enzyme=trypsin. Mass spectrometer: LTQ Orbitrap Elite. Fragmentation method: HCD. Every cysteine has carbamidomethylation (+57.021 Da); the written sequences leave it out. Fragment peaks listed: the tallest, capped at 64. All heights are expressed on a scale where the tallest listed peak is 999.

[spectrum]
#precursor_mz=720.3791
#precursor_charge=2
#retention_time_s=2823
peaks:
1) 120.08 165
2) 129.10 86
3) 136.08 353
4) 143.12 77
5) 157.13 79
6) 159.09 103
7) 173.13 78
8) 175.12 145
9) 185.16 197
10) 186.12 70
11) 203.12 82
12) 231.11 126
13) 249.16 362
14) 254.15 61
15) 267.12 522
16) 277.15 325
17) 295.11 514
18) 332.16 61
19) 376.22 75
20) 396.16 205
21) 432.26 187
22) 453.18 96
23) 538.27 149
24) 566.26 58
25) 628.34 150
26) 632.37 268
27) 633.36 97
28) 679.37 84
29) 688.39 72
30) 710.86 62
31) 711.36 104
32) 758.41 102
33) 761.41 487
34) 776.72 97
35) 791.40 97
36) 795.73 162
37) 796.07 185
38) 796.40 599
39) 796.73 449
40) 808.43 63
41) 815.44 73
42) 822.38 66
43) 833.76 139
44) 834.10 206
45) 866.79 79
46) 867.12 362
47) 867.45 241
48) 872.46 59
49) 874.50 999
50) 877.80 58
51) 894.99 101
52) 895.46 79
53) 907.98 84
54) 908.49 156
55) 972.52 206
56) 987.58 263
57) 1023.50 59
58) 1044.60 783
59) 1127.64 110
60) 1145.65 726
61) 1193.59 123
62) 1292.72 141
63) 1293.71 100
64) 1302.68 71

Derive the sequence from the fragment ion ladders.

The precursor ion (m/z 720.3791, charge 2+) has a neutral mass of 1438.744 Da.

We read the y series from the C-terminus, starting from water plus a proton (19.018):
y1 175.12: +156.10 = R
y? 432.26: +257.14 = a gap, perhaps E + K, or R + T
y? 632.37: +200.11 = a gap, perhaps L/I + S, or T + V
y? 761.41: +129.04 = E
y? 874.50: +113.09 = L/I
y? 987.58: +113.08 = L/I
y? 1044.60: +57.02 = G
y? 1145.65: +101.05 = T
y? 1292.72: +147.07 = F
Delta (MH+ - last y): 147.03 = M(+15.99)

b ladder (N-terminus first), start = proton (1.007):
b2 295.11: +294.10 = a gap, perhaps F + M(+15.99), or M + Y
b3 396.16: +101.05 = T
b4 453.18: +57.02 = G
b5 566.26: +113.08 = L/I

Result: M(+15.99)FTGLLE[200.11 Da][257.14 Da]R, incomplete where a mass is shown. Leu and Ile weigh the same, so both are written L.

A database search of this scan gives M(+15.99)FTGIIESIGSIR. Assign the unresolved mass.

- SI: calculated 200.116, observed 200.11
- GSI: calculated 257.138, observed 257.14
The whole peptide comes to 1438.749 Da, against 1438.744 measured.

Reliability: 0.99
Annotated peaks:
175.12 → y1
432.26 → y4
632.37 → y6
761.41 → y7
874.50 → y8
987.58 → y9
1044.60 → y10
1145.65 → y11
1292.72 → y12
295.11 → b2
396.16 → b3
453.18 → b4
566.26 → b5
1127.64 → y11-H2O
231.11 → b2-CH4SO
332.16 → b3-CH4SO
267.12 → a2
538.27 → a5
688.39 → p-CH4SO(2+)
120.08 → F immonium